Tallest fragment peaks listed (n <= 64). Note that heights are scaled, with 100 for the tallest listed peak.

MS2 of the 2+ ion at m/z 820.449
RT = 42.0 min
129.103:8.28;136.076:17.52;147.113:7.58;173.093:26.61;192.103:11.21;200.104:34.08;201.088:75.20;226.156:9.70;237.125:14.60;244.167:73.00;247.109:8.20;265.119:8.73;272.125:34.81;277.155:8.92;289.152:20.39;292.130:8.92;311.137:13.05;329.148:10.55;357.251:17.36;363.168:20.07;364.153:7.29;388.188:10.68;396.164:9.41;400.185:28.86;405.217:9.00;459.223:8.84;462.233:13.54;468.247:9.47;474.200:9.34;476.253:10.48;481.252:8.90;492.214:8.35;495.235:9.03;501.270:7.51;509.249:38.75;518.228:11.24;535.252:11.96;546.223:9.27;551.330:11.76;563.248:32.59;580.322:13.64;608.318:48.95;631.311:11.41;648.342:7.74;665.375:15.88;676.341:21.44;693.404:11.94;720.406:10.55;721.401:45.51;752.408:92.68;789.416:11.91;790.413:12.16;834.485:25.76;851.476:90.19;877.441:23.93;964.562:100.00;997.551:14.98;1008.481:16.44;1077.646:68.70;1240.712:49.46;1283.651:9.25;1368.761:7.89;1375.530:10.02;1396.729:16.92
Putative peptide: AEAQYLLVSNGHLPK [high]
Mods: none; Molecular formula: C74H118N20O22; Monoisotopic mass: 1638.8730 Da; Explained intensity: 69%; Backbone bonds with an ion: 12 of 14; Taxon: Homo sapiens; Measured neutral mass: 1638.883 Da
Ions assigned:
y1: 147.113
y2: 244.167
y3: 357.251
y5: 551.330
y6: 665.375
y7: 752.408
y8: 851.476
y9: 964.562
y10: 1077.646
y11: 1240.712
y12: 1368.761
y13²⁺: 720.406
b2: 201.088
b3: 272.125
b4: 400.185
b5: 563.248
b7: 789.416
b12: 1283.651
b13: 1396.729
y1-H2O: 129.103
y2-H2O: 226.156
b5-NH3: 546.223
a2: 173.093
a5: 535.252
AQ internal: 200.104
YL internal: 277.155
QY internal: 292.130
EAQ-H2O internal: 311.137
EAQ internal: 329.148
AQY internal: 363.168
SNGH internal: 396.164
QYL internal: 405.217
AQYL internal: 476.253
EAQY internal: 492.214
Imm-Y: 136.076
b7 M+1: 790.413

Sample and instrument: The material is from Homo sapiens. Proteolysis was carried out with trypsin. Fragmentation method: HCD.